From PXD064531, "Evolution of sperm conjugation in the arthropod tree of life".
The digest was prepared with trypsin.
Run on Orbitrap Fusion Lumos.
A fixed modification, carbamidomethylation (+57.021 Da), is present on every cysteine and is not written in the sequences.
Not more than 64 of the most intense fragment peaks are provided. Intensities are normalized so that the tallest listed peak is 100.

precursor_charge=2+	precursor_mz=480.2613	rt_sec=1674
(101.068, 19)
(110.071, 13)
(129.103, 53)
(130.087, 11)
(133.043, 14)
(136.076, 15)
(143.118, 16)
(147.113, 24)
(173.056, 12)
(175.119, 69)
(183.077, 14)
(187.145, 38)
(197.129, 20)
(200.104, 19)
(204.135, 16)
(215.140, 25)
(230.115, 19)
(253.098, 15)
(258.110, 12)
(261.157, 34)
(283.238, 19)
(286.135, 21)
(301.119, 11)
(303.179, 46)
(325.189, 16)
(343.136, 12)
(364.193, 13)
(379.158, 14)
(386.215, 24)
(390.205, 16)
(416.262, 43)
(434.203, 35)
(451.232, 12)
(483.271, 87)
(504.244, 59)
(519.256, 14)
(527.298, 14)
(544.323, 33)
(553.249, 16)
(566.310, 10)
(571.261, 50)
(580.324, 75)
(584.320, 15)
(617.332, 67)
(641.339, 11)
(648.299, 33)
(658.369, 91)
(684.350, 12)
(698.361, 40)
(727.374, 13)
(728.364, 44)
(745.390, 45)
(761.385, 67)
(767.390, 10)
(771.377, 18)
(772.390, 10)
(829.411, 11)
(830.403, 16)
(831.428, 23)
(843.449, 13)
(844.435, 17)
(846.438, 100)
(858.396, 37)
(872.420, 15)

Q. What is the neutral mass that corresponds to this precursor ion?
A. Computed: 958.508 Da. Method: (m/z − 1.00728) × 2.

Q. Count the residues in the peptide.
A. Peptide length = 8 residues.

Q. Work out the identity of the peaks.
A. 129.103 [y1-H2O], 130.087 [y1-NH3], 147.113 [y1], 187.145 [a2], 197.129 [b2-H2O], 215.140 [b2], 261.157 [y2], 325.189 [b3-H2O], 364.193 [y6-H2O^2], 390.205 [y3], 504.244 [y4], 617.332 [y5], 727.374 [y6-H2O], 728.364 [y6-NH3], 745.390 [y6], 829.411 [y7-NH3], 846.438 [y7]

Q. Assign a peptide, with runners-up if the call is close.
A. ITQINENK
Certainty: near certain

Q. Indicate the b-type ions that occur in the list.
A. b2.

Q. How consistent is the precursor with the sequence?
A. Calculated m/z 480.2615 implies an error of -0.3 ppm.

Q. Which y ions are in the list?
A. y1, y2, y3, y4, y5, y6 and y7.